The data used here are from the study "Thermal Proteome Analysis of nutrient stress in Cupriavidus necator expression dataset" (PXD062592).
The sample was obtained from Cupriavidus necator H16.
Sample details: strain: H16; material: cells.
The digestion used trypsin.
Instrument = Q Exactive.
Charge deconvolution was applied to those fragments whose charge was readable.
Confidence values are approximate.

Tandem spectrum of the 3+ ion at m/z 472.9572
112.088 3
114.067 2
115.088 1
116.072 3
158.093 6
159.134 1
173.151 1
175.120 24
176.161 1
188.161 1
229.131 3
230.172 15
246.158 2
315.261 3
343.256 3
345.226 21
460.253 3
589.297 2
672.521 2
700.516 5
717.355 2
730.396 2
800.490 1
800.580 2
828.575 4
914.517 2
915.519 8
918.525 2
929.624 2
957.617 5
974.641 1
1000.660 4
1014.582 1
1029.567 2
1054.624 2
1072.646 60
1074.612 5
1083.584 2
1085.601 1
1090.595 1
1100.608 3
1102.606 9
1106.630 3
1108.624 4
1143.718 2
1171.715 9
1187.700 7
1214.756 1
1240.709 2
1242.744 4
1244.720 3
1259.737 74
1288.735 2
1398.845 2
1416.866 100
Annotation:
y1 175.120
y2 246.158
y3 345.226
y4 460.253
y5 589.297
y6 717.355
y7 1074.612
b1 343.256
b2 700.516
b3 828.575
b4 957.617
b5 1072.646
b6 1171.715
b7 1242.744
y1-NH3 158.093
y2-NH3 229.131
a1 315.261
a2 672.521
a3 800.580
a4 929.624
a6 1143.718
a7 1214.756
precursor 1416.866
internal K(tmt)QED 730.396
R-NH3 immonium 112.088
whole tag 230.172
Sequence: (tmt)-LK(tmt)QEDVAR
Estimated probability: 99%
PTMs: a TMT 6/10/11-plex tag on the N-terminus and a TMT 6/10/11-plex tag on K2
Molecular formula: C56[13C]8H111N15[15N]2O18
Calculated mass: 1415.8502 Da
Error: -0.3 ppm
Cleavages seen: 7 of 7
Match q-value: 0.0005
Source protein: Helix-turn-helix XRE-family like protein (H16_B1672, Q0K0L7)
Measured neutral mass: 1415.850 Da